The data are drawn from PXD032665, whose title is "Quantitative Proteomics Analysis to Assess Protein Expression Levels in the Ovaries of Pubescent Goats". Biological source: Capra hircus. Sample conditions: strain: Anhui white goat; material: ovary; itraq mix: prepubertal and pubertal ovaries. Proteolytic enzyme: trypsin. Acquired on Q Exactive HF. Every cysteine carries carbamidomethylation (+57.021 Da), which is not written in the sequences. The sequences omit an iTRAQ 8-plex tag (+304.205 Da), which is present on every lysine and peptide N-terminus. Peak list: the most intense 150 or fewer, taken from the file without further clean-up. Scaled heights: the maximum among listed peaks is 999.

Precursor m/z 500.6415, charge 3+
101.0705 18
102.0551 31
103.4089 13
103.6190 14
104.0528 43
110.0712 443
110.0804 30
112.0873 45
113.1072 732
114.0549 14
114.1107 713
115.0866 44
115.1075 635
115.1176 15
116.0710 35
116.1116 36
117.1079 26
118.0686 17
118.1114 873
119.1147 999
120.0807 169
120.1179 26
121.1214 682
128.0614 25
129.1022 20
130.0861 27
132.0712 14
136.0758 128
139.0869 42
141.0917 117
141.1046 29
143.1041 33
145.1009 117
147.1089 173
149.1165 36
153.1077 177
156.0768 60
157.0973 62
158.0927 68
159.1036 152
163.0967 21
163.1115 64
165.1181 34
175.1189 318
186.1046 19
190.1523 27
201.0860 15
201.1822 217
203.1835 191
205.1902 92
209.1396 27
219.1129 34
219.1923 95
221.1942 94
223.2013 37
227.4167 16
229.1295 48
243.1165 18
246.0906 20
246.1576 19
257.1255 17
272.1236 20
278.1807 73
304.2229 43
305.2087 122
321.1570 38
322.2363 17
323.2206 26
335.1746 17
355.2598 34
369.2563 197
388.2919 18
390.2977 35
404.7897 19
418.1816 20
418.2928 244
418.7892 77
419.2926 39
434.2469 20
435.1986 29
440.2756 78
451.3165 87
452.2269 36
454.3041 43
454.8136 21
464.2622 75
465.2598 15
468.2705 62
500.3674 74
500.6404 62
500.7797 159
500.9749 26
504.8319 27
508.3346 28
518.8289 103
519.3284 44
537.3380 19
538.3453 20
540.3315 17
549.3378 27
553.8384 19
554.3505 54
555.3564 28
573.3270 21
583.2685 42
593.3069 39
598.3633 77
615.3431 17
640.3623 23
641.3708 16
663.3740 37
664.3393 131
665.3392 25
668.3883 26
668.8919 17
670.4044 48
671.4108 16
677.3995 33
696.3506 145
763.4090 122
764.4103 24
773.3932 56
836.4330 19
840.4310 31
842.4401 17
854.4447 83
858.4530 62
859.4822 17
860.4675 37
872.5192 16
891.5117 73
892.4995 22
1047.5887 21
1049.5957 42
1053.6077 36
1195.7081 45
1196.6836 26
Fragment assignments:
ion	m/z
y1 +R	175.12
y2 +A	246.16
y4 +AF	464.26
y5 +E	593.31
y6 +A	664.34
y7 +V	763.41
b1++ +K	369.26
b2++ +V	418.79
b3++ +A	454.30
b4++ +E	518.83
b5++ +A	554.35
y1-NH3	158.09
y2-NH3	229.13
prec+++	500.64
internal-AEA	272.12
E immonium	102.06
R-NH3 immonium	112.09
reporter	113.11
reporter	114.11
reporter	115.11
reporter	115.12
reporter	116.11
reporter	117.11
reporter	118.11
reporter	119.11
reporter	120.12
reporter	121.12
b2++ isotope	419.29
prec+++ isotope	500.97
b4++ isotope	519.33
y6 isotope	665.34
y7 isotope	764.41
Sequence: KVAEAFAR, 0.99
Modifications: only the fixed ones
Chemical formula: C54[13C]14H114N18[15N]2O17
Calculated mass: 1498.9081 Da
Precursor error: -3.6 ppm
Matched intensity: 53%